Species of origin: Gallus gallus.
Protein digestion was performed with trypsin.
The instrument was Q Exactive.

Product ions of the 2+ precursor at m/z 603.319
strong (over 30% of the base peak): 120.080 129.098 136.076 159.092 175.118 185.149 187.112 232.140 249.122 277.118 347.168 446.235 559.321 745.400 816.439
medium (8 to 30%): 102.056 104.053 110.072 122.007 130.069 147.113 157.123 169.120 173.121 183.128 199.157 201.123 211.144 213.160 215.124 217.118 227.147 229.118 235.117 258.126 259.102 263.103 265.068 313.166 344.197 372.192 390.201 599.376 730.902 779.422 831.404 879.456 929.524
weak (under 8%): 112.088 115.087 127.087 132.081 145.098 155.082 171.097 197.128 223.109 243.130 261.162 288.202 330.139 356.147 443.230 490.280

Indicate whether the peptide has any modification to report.
Yes. What should be reported: deamidation on N8.

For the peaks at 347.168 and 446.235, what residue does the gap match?
The observed gap, 99.067, agrees with the residue mass of valine (V), 99.068.

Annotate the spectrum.
102.056 is a1; 112.088 is Imm-R-NH3; 120.080 is Imm-F; 159.092 is Imm-W; 175.118 is y1; 213.160 is int. LV; 232.140 is y2; 249.122 is a2; 258.126 is int. AW; 261.162 is int. FI; 277.118 is b2; 330.139 is y3-NH3; 347.168 is y3; 372.192 is b3-H2O; 390.201 is b3; 443.230 is b4-H2O; 446.235 is y4; 559.321 is y5; 745.400 is y6; 816.439 is y7; 929.524 is y8

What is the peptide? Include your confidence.
EFIAWLVN(deam)GR
Confidence: high

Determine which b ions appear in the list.
b2 and b3.